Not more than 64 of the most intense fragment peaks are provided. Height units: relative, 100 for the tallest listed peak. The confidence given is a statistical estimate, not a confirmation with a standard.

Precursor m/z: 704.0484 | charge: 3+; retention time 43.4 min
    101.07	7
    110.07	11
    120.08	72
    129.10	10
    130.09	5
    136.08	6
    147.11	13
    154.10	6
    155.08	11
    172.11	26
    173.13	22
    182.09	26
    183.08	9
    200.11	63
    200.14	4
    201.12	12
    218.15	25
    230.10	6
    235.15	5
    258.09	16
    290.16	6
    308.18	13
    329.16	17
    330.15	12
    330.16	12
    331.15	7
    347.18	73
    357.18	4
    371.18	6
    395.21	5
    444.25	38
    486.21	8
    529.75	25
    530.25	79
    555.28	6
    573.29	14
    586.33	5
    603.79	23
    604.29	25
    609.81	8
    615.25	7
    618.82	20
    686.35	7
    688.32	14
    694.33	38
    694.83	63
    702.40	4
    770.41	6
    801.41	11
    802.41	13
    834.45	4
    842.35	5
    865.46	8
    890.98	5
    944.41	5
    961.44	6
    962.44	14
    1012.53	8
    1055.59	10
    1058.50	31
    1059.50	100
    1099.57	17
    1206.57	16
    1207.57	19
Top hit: SLELQDLQQP(ox)EVKPNEVK
Certainty: 35%
Alternative assignments: -
Neutral mass: 2109.123 Da
Marked peaks:
- 101.07: immonium Q
- 129.10: y1-H2O
- 130.09: y1-NH3
- 147.11: y1
- 173.13: a2
- 201.12: b2
- 330.16: b3
- 586.33: y5
- 686.35: b6
- 770.41: y13^2
- 802.41: b14-H2O^2
- 834.45: y14^2
- 890.98: y15^2
- 1055.59: y9

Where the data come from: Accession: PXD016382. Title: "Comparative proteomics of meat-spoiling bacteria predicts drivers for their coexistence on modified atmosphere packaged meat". Experimental condition: material: bacterial cells; medium: meat simulation medium; time: exponential growth phase. Digestion enzyme: trypsin. How were the spectra acquired? On Q Exactive HF-X, using HCD.